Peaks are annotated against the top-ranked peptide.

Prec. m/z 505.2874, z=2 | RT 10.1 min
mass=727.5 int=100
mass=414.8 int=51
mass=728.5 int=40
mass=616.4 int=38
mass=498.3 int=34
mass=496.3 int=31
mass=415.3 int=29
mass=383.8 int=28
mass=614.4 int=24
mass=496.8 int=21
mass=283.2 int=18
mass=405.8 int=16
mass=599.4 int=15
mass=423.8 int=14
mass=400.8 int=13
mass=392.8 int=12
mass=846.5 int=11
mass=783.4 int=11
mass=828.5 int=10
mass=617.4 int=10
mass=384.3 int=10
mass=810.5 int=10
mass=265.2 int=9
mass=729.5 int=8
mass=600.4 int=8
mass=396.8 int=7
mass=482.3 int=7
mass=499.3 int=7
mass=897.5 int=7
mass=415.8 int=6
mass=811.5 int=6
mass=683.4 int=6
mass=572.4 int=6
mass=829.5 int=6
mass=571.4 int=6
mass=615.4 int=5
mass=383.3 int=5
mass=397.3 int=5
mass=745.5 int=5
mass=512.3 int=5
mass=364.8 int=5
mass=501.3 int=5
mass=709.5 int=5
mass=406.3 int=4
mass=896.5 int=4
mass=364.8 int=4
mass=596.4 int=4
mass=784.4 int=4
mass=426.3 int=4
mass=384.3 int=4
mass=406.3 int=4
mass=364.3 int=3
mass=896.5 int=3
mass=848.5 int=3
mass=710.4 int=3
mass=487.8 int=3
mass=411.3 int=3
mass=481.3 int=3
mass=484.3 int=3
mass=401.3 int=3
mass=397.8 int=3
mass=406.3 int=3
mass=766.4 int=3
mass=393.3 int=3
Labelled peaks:
m/z 283.2: y2
m/z 411.3: y3
m/z 512.3: y4
m/z 783.4: y6
m/z 896.5: y7
m/z 383.3: b3
m/z 498.3: b4
m/z 599.4: b5
m/z 727.5: b6
m/z 828.5: b7
m/z 414.8: b7 2+
m/z 265.2: y2-H2O
m/z 393.3: y3-H2O
m/z 766.4: y6-NH3
m/z 481.3: b4-NH3
m/z 709.5: b6-H2O
m/z 810.5: b7-H2O
m/z 571.4: a5
m/z 496.3: precursor-H2O 2+
m/z 499.3: b4 isotope
m/z 600.4: b5 isotope
m/z 728.5: b6 isotope
m/z 784.4: y6 isotope
m/z 829.5: b7 isotope
Assignment: ILRDTKTY [99%]
Modified residues: none; Molecular formula: C45H76N12O14; Share of listed intensity explained: 52%; Cleavages seen: 7 of 7; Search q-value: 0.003; Protein match: Alpha-1-acid glycoprotein 1 (ORM1, P02763); Position in protein: 121-128; Protein's organism: Homo sapiens; Neutral mass: 1008.560 Da; Residues whose order the peaks leave open: none

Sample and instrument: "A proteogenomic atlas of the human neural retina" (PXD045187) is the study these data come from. The sample analysed here came from Homo sapiens. The sample: material: neural retina; clinical group: healthy (no visual impairment). Proteins were subjected to digestion with chymotrypsin. Mass spectrometer: timsTOF Pro 2. Low-resolution MS/MS; allow 0.5 m/z on fragment masses.